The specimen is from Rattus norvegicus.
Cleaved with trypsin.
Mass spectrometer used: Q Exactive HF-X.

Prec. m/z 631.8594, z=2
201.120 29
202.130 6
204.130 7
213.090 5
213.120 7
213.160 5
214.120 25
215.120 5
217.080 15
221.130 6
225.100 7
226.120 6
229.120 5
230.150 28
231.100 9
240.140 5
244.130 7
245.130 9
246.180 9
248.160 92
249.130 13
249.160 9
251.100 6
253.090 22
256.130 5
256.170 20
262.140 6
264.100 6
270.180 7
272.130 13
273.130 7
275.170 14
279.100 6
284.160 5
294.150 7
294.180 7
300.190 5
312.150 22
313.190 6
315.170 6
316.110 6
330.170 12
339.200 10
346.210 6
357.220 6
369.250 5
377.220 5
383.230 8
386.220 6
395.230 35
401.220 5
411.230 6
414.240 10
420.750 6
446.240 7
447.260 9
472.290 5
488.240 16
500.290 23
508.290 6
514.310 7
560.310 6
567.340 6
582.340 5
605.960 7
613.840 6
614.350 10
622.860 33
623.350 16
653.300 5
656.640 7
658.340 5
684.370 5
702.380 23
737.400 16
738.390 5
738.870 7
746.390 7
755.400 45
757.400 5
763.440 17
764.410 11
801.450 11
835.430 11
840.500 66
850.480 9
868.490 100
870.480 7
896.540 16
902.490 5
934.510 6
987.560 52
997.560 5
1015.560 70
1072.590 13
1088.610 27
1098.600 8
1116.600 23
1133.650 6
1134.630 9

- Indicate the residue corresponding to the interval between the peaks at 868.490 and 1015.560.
  Difference 147.070, in line with phenylalanine (F) (residue mass 147.068).

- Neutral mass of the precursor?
  That works out to 1261.704 Da: (m/z − 1.00728) × 2.

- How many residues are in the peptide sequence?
  A total of 11 residues.

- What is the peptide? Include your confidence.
  ETIRPASIFTK
Certainty: firm
Close rivals: nothing close

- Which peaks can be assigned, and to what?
  b8 = 868.490 | y2 = 248.160 | b9 = 1015.560 | a8 = 840.500 | a9 = 987.560 | b7 = 755.400 | y3 = 395.230 | precursor-18^2 = 622.860 | y2-18 = 230.150 | a10 = 1088.610 | b10 = 1116.600 | b4 = 500.290 | y7 = 763.440 | precursor-17^2 = 623.350 | b7-18 = 737.400 | b2 = 231.100 | b8-18 = 850.480 | b10-18 = 1098.600 | y10^2 = 567.340 | b9^2 = 508.290 | y10 = 1133.650 | y3-18 = 377.220 | int. PAS = 256.130 | b7-17 = 738.390 | b9-18 = 997.560 | b2-18 = 213.090 | a4 = 472.290

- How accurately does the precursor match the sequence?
  Referenced to the computed m/z of 631.8588, the error is +1.0 ppm.

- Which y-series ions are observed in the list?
  y2, y3, y7 and y10.

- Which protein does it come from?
  Carnitine O-palmitoyltransferase 2, mitochondrial (Cpt2, P18886), residues 500 to 510.